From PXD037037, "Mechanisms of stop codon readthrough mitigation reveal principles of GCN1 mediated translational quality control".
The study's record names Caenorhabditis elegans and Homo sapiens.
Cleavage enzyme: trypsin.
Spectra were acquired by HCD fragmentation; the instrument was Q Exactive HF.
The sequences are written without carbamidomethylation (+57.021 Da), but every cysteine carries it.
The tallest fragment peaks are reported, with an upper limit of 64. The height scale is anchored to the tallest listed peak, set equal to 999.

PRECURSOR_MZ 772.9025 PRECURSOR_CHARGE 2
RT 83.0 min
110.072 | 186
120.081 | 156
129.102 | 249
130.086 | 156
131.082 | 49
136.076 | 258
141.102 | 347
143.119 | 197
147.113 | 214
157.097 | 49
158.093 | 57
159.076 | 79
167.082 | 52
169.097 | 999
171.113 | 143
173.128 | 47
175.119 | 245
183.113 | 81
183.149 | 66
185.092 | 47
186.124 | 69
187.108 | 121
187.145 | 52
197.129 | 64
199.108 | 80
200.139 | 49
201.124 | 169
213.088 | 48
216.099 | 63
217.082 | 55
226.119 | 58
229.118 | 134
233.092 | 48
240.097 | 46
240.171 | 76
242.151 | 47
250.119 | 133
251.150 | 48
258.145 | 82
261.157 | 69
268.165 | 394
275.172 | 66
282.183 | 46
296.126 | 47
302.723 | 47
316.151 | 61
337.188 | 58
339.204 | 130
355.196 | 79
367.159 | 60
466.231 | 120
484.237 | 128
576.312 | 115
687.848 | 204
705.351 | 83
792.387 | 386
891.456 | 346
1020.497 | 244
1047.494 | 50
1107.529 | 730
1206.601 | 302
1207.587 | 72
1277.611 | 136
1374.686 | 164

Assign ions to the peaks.
141.10 = PA-28 internal; 143.12 = a2; 158.09 = y1-17; 169.10 = PA internal; 171.11 = b2; 173.13 = LS-28 internal; 175.12 = y1; 183.11 = LS-18 internal; 187.11 = VS internal; 197.13 = VP internal; 201.12 = LS internal; 217.08 = SE internal; 229.12 = EV internal; 240.17 = a3; 258.15 = AVS internal; 268.17 = b3; 316.15 = VSE internal; 339.20 = b4; 355.20 = PAVS internal; 484.24 = PAVSE internal; 576.31 = y5; 687.85 = y13^2; 705.35 = y6; 792.39 = y7; 891.46 = y8; 1020.50 = y9; 1107.53 = y10; 1206.60 = y11; 1374.69 = y13

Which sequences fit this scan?
AVPAVSEVSESNLSR
Posterior probability: 0.99

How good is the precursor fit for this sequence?
Calc. m/z 772.8994, error +4.0 ppm.

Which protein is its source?
63 kDa sperm flagellar membrane protein (CELE_ZC247.1, G5EBP5, Caenorhabditis elegans), residues 3948 to 3962.